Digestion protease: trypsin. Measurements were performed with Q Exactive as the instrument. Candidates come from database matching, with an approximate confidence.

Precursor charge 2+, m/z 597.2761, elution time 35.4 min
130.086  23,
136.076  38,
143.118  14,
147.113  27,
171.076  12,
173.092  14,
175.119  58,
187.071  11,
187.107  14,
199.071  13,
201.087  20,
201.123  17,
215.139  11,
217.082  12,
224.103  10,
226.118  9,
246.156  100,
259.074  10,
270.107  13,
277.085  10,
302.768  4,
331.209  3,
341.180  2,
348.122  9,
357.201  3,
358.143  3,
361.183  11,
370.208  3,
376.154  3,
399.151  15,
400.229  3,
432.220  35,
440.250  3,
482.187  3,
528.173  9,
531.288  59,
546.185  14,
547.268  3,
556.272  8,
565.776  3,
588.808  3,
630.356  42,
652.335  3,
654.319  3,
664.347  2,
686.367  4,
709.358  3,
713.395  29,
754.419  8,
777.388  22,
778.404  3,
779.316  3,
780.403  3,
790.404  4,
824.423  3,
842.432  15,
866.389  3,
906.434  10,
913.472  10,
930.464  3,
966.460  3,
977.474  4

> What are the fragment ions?
175.119: y1 +R
246.156: y2 +A
361.183: y3 +D
432.220: y4 +A
531.288: y5 +V
630.356: y6 +V
777.388: y7 +M[Oxidation]
906.434: y8 +E
977.474: y9 +A
217.082: b2 +ES
713.395: y7-CH4SO
842.432: y8-CH4SO
913.472: y9-CH4SO
199.071: b2-H2O
270.107: b3-H2O
399.151: b4-H2O
546.185: b5-H2O
173.092: internal-AE-CO
187.071: internal-AD
201.087: internal-AE
259.074: internal-EM[Oxidation]-H2O
277.085: internal-EM[Oxidation]
348.122: internal-AEM[Oxidation]
358.143: internal-EM[Oxidation]V-H2O
376.154: internal-EM[Oxidation]V

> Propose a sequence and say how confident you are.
{"ESAEM[Oxidation]VVADAR": "high"}